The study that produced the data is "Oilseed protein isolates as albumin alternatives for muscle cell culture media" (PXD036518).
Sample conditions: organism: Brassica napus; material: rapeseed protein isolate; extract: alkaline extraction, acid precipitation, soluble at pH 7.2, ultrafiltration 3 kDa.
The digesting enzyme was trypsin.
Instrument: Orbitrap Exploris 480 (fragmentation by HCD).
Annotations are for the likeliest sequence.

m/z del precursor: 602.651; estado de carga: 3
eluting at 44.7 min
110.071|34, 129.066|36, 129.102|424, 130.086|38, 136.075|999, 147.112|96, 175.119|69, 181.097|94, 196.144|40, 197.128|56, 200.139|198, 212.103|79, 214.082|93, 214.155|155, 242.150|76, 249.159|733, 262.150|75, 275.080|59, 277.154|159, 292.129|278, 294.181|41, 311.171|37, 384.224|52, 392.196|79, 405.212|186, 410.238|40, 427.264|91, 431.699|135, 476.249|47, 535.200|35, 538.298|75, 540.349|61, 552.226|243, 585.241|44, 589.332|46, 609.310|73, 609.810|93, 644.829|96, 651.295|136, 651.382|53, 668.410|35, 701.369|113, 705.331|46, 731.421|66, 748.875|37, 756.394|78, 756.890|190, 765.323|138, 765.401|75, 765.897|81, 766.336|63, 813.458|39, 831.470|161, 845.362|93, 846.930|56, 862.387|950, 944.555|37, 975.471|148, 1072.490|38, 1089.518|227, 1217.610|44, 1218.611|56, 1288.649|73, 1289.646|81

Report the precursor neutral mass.
1804.931 Da, i.e. (m/z − 1.00728) × 3.

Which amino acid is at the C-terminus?
Lysine (K).

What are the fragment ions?
147.11: y1 +K, 392.20: y3 +NM, 552.23: y4 +C[+57.0215], 651.30: y5 +V, 862.39: y7 +PN, 431.70: y7^2+, 975.47: y8 +L, 1089.52: y9 +N, 1217.61: y10 +K, 609.31: y10^2+, 1288.65: y11 +A, 644.83: y11^2+, 701.37: y12^2+ +I, 765.40: y13^2+ +Q, 846.93: y14^2+ +Y, 277.15: b2 +IY, 405.21: b3 +Q, 589.33: b5 +IA, 831.47: b7 +KN, 944.56: b8 +L, 129.10: y1-H2O, 130.09: y1-NH3, 535.20: y4-NH3, 845.36: y7-NH3, 1072.49: y9-NH3, 756.89: y13-NH3^2+, 813.46: b7-H2O, 249.16: a2, 200.14: int. AK, 212.10: int. PN, 214.16: int. QI-CO, 242.15: int. QI, 275.08: int. C[+57.0215]N, 292.13: int. YQ, 311.17: int. PNV, 427.26: int. IAKN, 476.25: int. YQIA, 585.24: int. PNVC[+57.0215]N, 136.08: imm Y, 609.81: y10^2+ isotope, 765.90: y13^2+ isotope, 1218.61: y10 isotope, 1289.65: y11 isotope

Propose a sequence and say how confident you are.
  IYQIAKNLPNVC[+57.0215]NMK 0.99